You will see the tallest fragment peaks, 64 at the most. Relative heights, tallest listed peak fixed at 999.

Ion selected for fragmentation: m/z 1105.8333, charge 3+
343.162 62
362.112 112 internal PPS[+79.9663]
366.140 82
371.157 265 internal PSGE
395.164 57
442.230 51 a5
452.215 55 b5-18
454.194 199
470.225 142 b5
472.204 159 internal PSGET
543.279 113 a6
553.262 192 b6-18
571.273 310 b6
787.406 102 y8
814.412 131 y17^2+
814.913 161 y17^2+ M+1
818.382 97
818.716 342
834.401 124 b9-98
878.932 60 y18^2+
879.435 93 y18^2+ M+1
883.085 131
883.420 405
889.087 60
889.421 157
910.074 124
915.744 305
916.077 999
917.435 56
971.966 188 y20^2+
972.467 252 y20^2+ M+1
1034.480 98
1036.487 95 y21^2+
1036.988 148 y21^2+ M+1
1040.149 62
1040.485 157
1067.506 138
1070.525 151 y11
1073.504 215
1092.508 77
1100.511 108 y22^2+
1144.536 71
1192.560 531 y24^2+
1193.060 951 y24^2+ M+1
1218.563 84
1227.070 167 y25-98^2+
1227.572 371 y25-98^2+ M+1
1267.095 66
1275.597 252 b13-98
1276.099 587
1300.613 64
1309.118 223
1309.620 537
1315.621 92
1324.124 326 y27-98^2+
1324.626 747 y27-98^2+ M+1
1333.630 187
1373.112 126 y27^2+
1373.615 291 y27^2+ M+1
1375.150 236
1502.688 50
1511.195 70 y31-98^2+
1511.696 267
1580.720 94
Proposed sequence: VPSGETPPS[+79.9663]PSQEGEEGSGLSRPGEAGLGGQER
Posterior probability: 90%
Error: +2.8 ppm; Bond coverage: 10 of 32; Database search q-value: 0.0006; Protein match: Zinc finger protein 219 (ZNF219, Q9P2Y4); Residues: 690-722; Species: Homo sapiens; Residues the ladder does not order: V1-E5, P7-S9, P10-S11, G14-E15, G17-R22, P23-E25, A26-R33

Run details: The sample analysed here came from Homo sapiens. Experimental condition: strain: U2OS; material: cells; genotype: stable HA-RelA expression; treatment: etoposide; dose: 50 µM; time: 120 min; medium: DMEM with 10% FBS; extract: anti-HA RelA immunoprecipitation, TiO2 phosphopeptide enrichment. The proteins had been digested by trypsin. Spectra were recorded on Q Exactive HF using HCD fragmentation.